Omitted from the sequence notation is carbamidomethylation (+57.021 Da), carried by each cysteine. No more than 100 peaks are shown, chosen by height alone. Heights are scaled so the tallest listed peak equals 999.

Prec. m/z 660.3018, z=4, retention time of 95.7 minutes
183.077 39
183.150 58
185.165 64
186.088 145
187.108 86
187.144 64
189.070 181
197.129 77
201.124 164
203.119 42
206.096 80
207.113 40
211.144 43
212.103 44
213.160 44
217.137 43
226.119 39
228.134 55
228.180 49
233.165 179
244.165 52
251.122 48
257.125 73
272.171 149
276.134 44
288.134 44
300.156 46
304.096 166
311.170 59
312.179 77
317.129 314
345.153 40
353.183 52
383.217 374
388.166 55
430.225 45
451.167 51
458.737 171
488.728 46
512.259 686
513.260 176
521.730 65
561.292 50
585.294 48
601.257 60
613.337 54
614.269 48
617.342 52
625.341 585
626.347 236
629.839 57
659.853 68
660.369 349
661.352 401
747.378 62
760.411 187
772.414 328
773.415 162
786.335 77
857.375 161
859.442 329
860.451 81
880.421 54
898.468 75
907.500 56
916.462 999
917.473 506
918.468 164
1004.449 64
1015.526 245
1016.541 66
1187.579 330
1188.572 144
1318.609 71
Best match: MGQAGGMHFQQFMGDVGSFIEAHR (0.99)
Modified residues: none
Calculated monoisotopic mass: 2637.1675 Da
Matched intensity: 65%
Protein match: Acyl-CoA dehydrogenase (MXAN_4671, Q1D3D6)
Protein positions: 465-488
Organism: Myxococcus xanthus
Assignments:
| m/z | ion |
|---|---|
| 312.18 | y2+ |
| 383.22 | y3+ |
| 512.26 | y4+ |
| 625.34 | y5+ |
| 772.41 | y6+ |
| 859.44 | y7+ |
| 430.23 | y7++ |
| 916.46 | y8+ |
| 458.74 | y8++ |
| 1015.53 | y9+ |
| 1187.58 | y11+ |
| 1318.61 | y12+ |
| 189.07 | b2+ |
| 317.13 | b3+ |
| 388.17 | b4+ |
| 898.47 | y8-H2O+ |
| 585.29 | y11-H2O++ |
| 186.09 | internal GQ |
| 257.13 | internal QQ |
| 276.13 | internal FQ |
| 304.10 | internal MGD |
| 451.17 | internal FMGD |
| 513.26 | y4+ isotope |
| 626.35 | y5+ isotope |
| 773.42 | y6+ isotope |
| 860.45 | y7+ isotope |
| 917.47 | y8+ isotope |
| 918.47 | y8+ 2nd isotope |
| 1188.57 | y11+ isotope |

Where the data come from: Organism(s): Myxococcus xanthus DK 1622. Experimental condition: strain: DK1622 derivative. Proteolysis was carried out with trypsin. The instrument used was Q Exactive.